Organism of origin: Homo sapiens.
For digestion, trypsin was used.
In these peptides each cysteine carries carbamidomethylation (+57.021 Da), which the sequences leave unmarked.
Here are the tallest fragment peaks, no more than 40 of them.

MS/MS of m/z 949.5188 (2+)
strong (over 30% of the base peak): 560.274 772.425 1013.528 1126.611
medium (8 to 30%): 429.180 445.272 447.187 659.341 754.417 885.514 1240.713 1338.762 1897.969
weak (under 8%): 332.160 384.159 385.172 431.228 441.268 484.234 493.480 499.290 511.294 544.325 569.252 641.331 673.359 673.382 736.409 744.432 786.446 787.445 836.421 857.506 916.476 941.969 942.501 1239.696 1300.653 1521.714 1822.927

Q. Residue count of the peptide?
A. Peptide length = 17 residues.

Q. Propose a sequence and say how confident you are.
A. DLSMIVLLPNEIDGLQK
ID confidence: 0.99

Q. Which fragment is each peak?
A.
429.180	b4-H2O
431.228	internal SMIV
445.272	y4
447.187	b4
560.274	b5
569.252	internal PNEID
641.331	b6-H2O
659.341	b6
673.382	y6
744.432	a7
754.417	b7-H2O
772.425	b7
885.514	b8
916.476	y8
1013.528	y9
1126.611	y10
1239.696	y11
1338.762	y12

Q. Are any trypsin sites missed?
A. No.